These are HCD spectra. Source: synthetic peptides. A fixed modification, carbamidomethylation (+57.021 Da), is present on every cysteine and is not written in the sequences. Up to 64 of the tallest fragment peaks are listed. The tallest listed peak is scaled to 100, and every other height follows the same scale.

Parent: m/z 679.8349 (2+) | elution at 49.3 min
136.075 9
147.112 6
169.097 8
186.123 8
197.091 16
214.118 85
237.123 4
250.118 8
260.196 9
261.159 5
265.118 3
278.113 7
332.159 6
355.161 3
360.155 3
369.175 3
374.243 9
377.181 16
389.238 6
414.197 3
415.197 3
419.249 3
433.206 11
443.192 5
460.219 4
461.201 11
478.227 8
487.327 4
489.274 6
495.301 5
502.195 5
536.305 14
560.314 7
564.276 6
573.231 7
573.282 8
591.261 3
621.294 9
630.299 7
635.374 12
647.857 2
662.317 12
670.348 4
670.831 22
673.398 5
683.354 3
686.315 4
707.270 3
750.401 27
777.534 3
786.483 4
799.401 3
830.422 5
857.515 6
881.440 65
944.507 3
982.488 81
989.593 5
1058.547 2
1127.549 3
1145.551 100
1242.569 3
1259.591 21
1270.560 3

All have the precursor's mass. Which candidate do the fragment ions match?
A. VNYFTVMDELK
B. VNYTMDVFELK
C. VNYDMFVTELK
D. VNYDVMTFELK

(B)
The b and y ions that match come to 10 for A, 15 for B, 10 for C and 11 for D.

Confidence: confident
Ions assigned:
- 1145.551: y9
- 214.118: b2
- 982.488: y8
- 881.440: y7
- 750.401: y6
- 670.831: prec-H2O++
- 1259.591: y10
- 197.091: b2-NH3
- 377.181: b3
- 536.305: y4
- 635.374: y5
- 461.201: b4-NH3
- 260.196: y2
- 136.075: imm. Y
- 621.294: y10-H2O++
- 186.123: a2
- 478.227: b4
- 573.282: y9++
- 250.118: internal NY-CO
- 278.113: internal NY
- 630.299: y10++
- 147.112: y1
- 564.276: y9-H2O++
- 389.238: y3
- 237.123: internal YT-CO
- 460.219: b4-H2O
- 1242.569: y10-NH3
- 1127.549: y9-H2O
- 265.118: internal YT
- 591.261: b5-H2O
- 707.270: b6-NH3
- 360.155: b3-NH3